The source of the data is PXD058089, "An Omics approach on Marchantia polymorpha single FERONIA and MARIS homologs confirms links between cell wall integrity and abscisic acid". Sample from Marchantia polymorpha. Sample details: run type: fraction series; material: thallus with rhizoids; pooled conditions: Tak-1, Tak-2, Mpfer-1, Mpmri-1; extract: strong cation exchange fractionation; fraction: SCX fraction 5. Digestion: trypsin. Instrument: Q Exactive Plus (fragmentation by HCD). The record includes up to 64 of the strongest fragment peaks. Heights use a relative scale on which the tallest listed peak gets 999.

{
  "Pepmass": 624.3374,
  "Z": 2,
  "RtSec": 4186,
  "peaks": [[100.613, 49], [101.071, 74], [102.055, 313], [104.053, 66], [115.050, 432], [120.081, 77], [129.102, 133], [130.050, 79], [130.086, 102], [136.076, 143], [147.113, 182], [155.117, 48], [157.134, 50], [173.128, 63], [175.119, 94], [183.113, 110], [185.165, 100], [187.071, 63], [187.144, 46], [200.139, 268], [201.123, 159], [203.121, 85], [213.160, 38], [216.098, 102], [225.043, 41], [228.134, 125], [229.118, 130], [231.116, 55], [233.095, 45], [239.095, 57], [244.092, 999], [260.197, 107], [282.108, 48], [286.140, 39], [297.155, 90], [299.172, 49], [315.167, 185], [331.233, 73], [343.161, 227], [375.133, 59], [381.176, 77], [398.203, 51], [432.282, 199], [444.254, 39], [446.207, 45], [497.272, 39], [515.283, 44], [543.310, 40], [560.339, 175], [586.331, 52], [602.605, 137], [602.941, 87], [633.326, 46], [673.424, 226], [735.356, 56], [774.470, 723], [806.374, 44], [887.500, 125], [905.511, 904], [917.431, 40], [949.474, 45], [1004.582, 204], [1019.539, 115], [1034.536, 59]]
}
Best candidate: GGEVMTLQTALK
Probability: 0.99
Other candidates: none close
Modifications: none | Elemental formula: C53H94N14O18S | Theoretical neutral mass: 1246.6591 Da | Explained intensity: 71% | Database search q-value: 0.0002 | Neutral mass: 1246.660 Da | Order taken from the database: none
Fragment ions: 244.092 = b3; 905.511 = y8; 774.470 = y7; 115.050 = b2; 102.055 = imm(E); 343.161 = b4; 673.424 = y6; 1004.582 = y9; 432.282 = y4; 315.167 = a4; 147.113 = y1; 560.339 = y5; 201.123 = int EV-CO; 129.102 = y1-H2O; 229.118 = int EV; 887.500 = y8-H2O; 260.197 = y2; 216.098 = a3; 130.086 = y1-NH3; 203.121 = int VM-CO; 101.071 = imm(Q); 331.233 = y3; 104.053 = imm(M); 187.071 = int GE; 231.116 = int VM; 233.095 = int MT; 917.431 = b9; 543.310 = y5-NH3; 286.140 = int GEV; 444.254 = y8-H2O(2+)